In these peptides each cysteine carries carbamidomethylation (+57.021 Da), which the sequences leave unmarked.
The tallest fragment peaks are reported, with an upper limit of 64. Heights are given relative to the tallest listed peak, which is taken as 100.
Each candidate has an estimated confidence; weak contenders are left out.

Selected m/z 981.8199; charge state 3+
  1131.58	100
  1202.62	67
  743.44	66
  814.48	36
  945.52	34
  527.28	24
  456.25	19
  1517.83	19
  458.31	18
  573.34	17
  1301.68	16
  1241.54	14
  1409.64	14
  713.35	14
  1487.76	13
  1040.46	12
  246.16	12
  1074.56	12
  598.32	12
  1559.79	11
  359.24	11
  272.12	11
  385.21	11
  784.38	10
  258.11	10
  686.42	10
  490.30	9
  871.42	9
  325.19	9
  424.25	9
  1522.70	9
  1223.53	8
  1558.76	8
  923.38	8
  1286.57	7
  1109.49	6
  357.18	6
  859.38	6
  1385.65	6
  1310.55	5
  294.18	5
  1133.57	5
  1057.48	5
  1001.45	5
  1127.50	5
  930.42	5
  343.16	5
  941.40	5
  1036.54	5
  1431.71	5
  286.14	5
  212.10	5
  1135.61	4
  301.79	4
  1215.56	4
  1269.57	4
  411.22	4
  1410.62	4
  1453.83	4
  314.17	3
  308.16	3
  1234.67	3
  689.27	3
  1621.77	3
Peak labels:
- y2, 246.16
- int AAD, 258.11
- b3, 272.12
- int GEV, 286.14
- int AEL, 314.17
- int VAGE, 357.18
- y3, 359.24
- b4, 385.21
- b5, 456.25
- y4, 458.31
- b6, 527.28
- y5, 573.34
- b7, 598.32
- y6, 686.42
- b8, 713.35
- y7, 743.44
- b9, 784.38
- y8, 814.48
- b10, 871.42
- y9, 945.52
- b12, 1057.48
- y10, 1074.56
- y11, 1131.58
- y12, 1202.62
- b14, 1215.56
- b15, 1286.57
- y13, 1301.68
- b16, 1385.65
- y15, 1487.76
Top candidate: AAELAAADASGESAAVAGEVAGEMAGLDVLAR
Probability: 0.99
Not ruled out: none found
Mods: none
Calculated monoisotopic mass: 2942.4291 Da
Source protein: prephenate dehydratase (SMACR_12089, A0A8S8ZTI3)
Location: 176-207
Order taken from the database: A1-E3, G11-E12, S13-A14, G18-E19, A31-R32

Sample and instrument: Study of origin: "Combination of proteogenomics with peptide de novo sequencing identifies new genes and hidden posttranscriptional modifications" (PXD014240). Sample from Sordaria macrospora. Experimental condition: strain: R19027 (wild type); genotype: wild type; genome: PRJNA391581; material: mycelium; time: 7 days; medium: BMM liquid medium; method: trypsin digestion, pH 8. Digest: trypsin.